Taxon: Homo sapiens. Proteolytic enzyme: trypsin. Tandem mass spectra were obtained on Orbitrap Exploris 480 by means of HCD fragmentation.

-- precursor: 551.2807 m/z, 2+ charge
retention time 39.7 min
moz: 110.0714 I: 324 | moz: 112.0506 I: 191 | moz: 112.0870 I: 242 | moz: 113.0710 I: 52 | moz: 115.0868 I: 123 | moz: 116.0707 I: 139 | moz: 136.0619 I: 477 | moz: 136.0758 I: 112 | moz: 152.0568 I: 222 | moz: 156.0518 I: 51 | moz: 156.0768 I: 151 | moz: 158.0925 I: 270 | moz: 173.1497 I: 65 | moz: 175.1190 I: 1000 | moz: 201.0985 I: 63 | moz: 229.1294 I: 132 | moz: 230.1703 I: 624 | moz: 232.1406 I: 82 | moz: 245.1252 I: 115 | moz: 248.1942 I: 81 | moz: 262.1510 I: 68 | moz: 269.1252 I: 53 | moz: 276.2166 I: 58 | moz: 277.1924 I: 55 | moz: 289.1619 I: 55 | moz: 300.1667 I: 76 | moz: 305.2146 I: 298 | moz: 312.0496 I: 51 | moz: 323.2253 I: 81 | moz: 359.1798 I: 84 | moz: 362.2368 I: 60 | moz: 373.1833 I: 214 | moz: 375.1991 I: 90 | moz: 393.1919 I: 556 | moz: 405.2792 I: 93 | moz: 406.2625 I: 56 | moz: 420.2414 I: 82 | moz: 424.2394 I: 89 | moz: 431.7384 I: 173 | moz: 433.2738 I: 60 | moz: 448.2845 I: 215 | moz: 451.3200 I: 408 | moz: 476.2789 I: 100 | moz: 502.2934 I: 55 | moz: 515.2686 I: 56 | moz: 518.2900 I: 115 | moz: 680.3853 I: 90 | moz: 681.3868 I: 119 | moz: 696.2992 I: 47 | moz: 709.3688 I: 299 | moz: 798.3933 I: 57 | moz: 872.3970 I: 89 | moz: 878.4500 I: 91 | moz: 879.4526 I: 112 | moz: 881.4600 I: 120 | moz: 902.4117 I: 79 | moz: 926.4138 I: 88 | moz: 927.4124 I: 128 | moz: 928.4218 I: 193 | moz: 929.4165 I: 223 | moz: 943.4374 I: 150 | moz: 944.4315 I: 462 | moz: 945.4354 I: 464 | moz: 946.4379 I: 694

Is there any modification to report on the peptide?
Yes, the peptide has a TMTpro tag on the N-terminus.

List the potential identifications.
[+304.2071]-TTSDMSR
Estimated probability: 90%

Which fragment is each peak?
Imm-R-NH3 = 112.0870; y1-NH3 = 158.0925; y1 = 175.1190; y2-NH3 = 245.1252; y2 = 262.1510; tag ion = 305.2146; y3 = 393.1919; b1 = 406.2625; y6 = 696.2992; b4 = 709.3688

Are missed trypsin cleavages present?
None.

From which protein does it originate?
RNA-binding protein NOB1 (NOB1, Q9ULX3), residues 276 to 282.